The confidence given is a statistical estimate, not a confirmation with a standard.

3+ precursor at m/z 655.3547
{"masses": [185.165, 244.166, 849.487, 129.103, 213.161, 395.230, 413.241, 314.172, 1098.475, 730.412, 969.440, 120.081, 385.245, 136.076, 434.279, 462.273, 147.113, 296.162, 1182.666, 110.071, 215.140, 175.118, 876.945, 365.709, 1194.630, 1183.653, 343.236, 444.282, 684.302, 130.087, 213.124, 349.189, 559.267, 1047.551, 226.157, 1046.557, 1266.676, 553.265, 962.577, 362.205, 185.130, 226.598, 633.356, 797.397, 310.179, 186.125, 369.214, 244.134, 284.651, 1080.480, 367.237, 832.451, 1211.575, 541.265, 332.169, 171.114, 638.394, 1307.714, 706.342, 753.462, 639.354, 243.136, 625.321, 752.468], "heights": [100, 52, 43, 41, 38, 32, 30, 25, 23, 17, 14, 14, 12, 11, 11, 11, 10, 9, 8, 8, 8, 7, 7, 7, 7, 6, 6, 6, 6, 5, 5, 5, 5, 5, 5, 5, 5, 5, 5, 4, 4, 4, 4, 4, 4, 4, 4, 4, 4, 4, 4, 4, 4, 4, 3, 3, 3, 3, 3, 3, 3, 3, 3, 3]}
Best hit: VISDDKLFGGTTPGTITNK
Confidence: 90%
Formula: C86H142N22O30 | Calculated mass: 1963.0262 Da | Bond coverage: 6 of 18 | Source protein: AT0ZI1 protein (ATOZI1, Q38842) | Position in protein: 24-42 | Taxon: Arabidopsis thaliana | Precursor neutral mass: 1963.042 Da | Order not fixed by the main ion series: V1-I2, S3-F8, G9-T12, G14-I16, T17-N18
Fragment matches: 120.081 [Imm-F]; 129.103 [y1-H2O+]; 130.087 [y1-NH3+]; 147.113 [y1+]; 185.165 [a2+]; 213.161 [b2+]; 362.205 [y3+]; 365.709 [y7++]; 369.214 [internal PGTI]; 633.356 [y6+]; 730.412 [y7+]; 1046.557 [y11+]

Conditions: Sampled organism(s): Arabidopsis thaliana. Sample details: strain: Col-0; genotype: wild type; treatment: 15N metabolic labelling. Proteolysis: trypsin. Run on Orbitrap Exploris 240, fragmented with HCD.